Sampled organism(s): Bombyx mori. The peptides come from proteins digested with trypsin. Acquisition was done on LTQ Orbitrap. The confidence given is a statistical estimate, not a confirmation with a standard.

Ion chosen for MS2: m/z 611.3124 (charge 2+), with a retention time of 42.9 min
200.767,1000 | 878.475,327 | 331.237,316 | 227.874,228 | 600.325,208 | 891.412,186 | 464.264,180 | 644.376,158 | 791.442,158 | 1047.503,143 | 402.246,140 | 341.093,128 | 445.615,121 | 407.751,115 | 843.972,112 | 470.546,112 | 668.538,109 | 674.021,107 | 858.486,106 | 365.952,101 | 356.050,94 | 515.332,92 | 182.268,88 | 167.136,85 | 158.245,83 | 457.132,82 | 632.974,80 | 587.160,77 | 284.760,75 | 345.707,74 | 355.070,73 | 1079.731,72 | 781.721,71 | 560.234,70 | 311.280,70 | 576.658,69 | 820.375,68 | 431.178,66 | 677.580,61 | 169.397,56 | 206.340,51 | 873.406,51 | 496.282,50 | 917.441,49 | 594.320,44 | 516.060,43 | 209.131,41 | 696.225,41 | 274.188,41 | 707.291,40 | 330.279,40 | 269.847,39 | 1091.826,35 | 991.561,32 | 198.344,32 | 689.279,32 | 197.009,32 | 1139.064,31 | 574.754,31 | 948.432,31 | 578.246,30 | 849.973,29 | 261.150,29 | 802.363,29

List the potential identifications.
1. DDISFELAGVR	99%

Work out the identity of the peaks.
- 274.188: y2
- 402.246: y4
- 431.178: b4
- 496.282: y9++
- 515.332: y5
- 560.234: b5-H2O
- 578.246: b5
- 644.376: y6
- 689.279: b6-H2O
- 707.291: b6
- 791.442: y7
- 802.363: b7-H2O
- 820.375: b7
- 873.406: b8-H2O
- 878.475: y8
- 891.412: b8
- 948.432: b9
- 991.561: y9
- 1047.503: b10

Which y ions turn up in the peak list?
y2, y4, y5, y6, y7, y8 and y9.

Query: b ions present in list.
b4, b5, b6, b7, b8, b9 and b10.

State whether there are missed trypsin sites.
Missed cleavages: none.